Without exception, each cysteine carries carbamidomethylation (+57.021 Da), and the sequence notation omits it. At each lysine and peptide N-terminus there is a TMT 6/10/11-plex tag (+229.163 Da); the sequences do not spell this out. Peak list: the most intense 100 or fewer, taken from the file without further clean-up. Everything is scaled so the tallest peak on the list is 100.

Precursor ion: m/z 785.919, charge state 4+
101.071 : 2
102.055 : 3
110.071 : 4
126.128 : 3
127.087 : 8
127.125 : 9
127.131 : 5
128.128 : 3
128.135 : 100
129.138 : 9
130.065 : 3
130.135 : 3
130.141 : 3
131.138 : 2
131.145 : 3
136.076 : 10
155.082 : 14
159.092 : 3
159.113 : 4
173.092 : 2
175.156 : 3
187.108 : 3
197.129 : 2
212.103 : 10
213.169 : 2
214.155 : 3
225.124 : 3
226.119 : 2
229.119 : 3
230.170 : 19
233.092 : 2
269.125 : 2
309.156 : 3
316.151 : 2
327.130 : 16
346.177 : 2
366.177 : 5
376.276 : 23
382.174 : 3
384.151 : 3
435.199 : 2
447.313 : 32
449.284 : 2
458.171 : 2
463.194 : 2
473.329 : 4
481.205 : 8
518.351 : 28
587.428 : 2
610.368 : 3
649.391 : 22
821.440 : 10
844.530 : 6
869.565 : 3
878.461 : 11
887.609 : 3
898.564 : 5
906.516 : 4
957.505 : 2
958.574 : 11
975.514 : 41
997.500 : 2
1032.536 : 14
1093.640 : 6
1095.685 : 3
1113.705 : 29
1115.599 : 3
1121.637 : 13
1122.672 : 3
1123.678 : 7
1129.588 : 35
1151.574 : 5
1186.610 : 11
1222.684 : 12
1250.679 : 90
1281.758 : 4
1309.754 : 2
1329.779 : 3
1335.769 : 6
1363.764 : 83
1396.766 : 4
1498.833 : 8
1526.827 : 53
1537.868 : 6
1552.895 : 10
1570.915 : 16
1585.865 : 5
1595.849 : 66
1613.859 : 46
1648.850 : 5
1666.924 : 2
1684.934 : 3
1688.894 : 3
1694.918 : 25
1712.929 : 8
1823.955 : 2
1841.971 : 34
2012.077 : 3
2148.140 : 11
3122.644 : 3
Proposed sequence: GKAENYELYSVELGPGPGGDMAAK, probability 98%
Formula: C131[13C]12H225N30[15N]3O43S; Theoretical neutral mass: 3139.6468 Da; Share of listed intensity explained: 85%; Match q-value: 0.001; Species: Homo sapiens; Neutral mass: 3139.647 Da
Peak annotations: Imm-E at 102.055; reporter at 126.128; internal-GP-CO at 127.087; reporter at 127.125; reporter at 127.131; reporter at 128.128; reporter at 128.135; reporter at 129.138; reporter at 130.135; reporter at 130.141; reporter at 131.138; reporter at 131.145; Imm-Y at 136.076; internal-GP at 155.082; internal-SV-CO at 159.113; internal-SV at 187.108; internal-GPG at 212.103; internal-VE at 229.119; intact tag at 230.170; internal-GPGG at 269.125; internal-GPGP at 309.156; internal-SVE at 316.151; internal-PGGD at 327.130; internal-PGPGG at 366.177; y1 at 376.276; y2 at 447.313; internal-PGGDM at 458.171; internal-PGPGGD at 481.205; y3 at 518.351; y4 at 649.391; y6 at 821.440; b4 at 844.530; y7 at 878.461; y8-H2O at 957.505; b5 at 958.574; y8 at 975.514; y9 at 1032.536; a6 at 1093.640; b6 at 1121.637; y10 at 1129.588; y11 at 1186.610; a7 at 1222.684; b7 at 1250.679; a8 at 1335.769; b8 at 1363.764; a9 at 1498.833; b9 at 1526.827; a10 at 1585.865; b10-H2O at 1595.849; b10 at 1613.859; a11 at 1684.934; b11-H2O at 1694.918; b11 at 1712.929; b12-H2O at 1823.955; b12 at 1841.971; b14 at 2012.077; b16-H2O at 2148.140

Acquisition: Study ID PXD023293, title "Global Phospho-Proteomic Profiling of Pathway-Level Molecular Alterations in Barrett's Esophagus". The sample was obtained from Homo sapiens. Conditions of this sample: material: esophageal biopsy; multiplexed: Barrett's esophagus, paired adjacent normal and non-Barrett's control biopsies. Enzymatic digestion was performed using trypsin. The measurements were made on Q Exactive HF-X. Note that fragments of known charge are reported as if singly charged.